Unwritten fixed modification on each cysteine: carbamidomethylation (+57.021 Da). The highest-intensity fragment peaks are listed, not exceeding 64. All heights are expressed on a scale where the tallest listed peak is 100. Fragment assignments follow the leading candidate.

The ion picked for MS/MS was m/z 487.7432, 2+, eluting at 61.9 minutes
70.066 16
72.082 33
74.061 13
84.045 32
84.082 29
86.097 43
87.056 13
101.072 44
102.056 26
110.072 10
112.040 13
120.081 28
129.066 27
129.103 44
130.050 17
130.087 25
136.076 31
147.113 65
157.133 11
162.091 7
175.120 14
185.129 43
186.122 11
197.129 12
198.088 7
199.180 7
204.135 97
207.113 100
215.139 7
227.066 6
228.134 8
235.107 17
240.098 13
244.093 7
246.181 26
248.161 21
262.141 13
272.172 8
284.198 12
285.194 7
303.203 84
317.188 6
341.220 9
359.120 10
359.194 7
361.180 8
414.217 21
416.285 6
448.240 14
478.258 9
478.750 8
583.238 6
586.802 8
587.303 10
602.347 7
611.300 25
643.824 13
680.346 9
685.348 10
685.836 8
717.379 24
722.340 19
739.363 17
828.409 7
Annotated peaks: y1+ at 147.11, y2+ at 246.18, y5+ at 602.35, y6+ at 717.38, y6++ at 359.19, b1+ at 130.05, y1-H2O+ at 129.10, y1-NH3+ at 130.09, y7-NH3+ at 828.41, y7-H2O++ at 414.22, b2-H2O+ at 240.10, a1+ at 102.06, internal DEN at 359.12, imm V at 72.08, imm E-H2O at 84.05, imm K-NH3 at 84.08, imm L/I at 86.10, imm N at 87.06, imm Q at 101.07
Rank 1: [+42.0106]-SQDENIVK
Estimated confidence: 0.99
Modified residues: acetylation on the N-terminus; Matched intensity: 37%; Backbone bonds with an ion: 5 of 7; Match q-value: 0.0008; From protein: Aspartate--tRNA ligase, cytoplasmic (DPS1, P04802); Species: Saccharomyces cerevisiae; Observed mass: 973.472 Da; Stretches of unproven order: E4-I6

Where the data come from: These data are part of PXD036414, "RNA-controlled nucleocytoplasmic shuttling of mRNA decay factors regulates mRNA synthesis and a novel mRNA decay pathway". Organism(s): Saccharomyces cerevisiae. Proteins were subjected to digestion with trypsin. Acquisition: HCD on Q Exactive.